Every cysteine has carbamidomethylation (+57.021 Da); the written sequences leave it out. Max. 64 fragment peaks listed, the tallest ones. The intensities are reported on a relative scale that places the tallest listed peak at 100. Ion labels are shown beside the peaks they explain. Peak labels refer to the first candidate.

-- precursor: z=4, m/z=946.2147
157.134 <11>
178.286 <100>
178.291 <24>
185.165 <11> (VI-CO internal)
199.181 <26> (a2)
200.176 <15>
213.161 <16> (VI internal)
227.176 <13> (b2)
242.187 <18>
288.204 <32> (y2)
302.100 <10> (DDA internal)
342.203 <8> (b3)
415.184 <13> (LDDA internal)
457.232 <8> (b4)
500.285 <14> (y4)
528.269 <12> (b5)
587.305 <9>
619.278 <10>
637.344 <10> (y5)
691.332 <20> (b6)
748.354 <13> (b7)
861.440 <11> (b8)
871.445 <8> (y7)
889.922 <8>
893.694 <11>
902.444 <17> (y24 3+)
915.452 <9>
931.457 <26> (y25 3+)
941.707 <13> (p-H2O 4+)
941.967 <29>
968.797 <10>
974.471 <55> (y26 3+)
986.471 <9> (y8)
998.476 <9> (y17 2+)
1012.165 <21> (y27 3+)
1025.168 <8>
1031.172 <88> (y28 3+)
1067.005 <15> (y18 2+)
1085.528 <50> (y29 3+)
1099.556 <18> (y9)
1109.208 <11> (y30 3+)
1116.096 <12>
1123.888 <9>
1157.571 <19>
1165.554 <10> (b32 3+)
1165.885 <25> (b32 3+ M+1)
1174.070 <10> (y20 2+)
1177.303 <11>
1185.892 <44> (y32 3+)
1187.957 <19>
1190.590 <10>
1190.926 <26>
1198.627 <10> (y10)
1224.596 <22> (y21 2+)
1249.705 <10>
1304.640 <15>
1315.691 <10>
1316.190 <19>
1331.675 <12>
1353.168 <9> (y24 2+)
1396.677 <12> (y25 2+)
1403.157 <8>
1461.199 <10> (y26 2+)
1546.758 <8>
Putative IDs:
#1 LLDDAYGIESGTVTTIHSAMHDQQVIDAYHPDLR (confidence 0.99)
Theoretical neutral mass: 3780.8054 Da | Mass error: +6.4 ppm | Backbone bonds with an ion: 20 of 33 | Species: Escherichia coli | Observed mass: 3780.830 Da | Order taken from the database: G11-V13, T15-I16, S18-Q24, A28-Y29, P31-D32, L33-R34

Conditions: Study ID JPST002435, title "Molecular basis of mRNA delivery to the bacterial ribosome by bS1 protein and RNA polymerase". The sample derives from Escherichia coli. Protease used: trypsin. Run on Orbitrap Fusion Lumos, fragmented with HCD.